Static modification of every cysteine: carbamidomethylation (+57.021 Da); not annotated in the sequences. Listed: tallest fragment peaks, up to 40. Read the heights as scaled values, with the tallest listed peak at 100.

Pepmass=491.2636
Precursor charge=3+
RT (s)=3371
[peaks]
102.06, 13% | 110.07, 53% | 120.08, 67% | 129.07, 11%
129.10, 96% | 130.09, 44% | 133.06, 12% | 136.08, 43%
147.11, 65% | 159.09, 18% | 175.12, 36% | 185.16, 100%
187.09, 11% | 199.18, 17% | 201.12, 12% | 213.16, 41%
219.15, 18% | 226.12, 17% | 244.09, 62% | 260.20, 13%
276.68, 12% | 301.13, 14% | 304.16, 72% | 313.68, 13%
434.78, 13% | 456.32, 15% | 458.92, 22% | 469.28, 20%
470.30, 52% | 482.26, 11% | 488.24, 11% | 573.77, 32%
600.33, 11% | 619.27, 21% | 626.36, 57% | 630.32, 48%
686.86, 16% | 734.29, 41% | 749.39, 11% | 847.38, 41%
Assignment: VLLGNKLDAEDER
Confidence: 99%
Could also be: none close
Molecular formula: C62H106N18O23
Calculated mass: 1470.7678 Da
Mass error: +0.8 ppm
Bond coverage: 9 of 12
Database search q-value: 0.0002
Protein match: Ras-related protein Rab-1 (NEMVEDRAFT_v1g229445, A7S5I3)
Taxon: Nematostella vectensis
Neutral mass: 1470.769 Da
Order taken from the database: G4-N5, A9-D11
Peak labels: immonium E at 102.06 | y1 at 175.12 | a2 at 185.16 | b2 at 213.16 | y5-H2O++ at 301.13 | y2 at 304.16 | y8++ at 488.24 | y10++ at 573.77 | y5 at 619.27 | y11++ at 630.32 | y12++ at 686.86 | y6 at 734.29 | y7 at 847.38

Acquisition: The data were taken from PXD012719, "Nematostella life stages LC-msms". The sample material stems from Nematostella vectensis. Digestion enzyme: trypsin. The peptide ions were fragmented by HCD; the mass spectrometer was Q Exactive.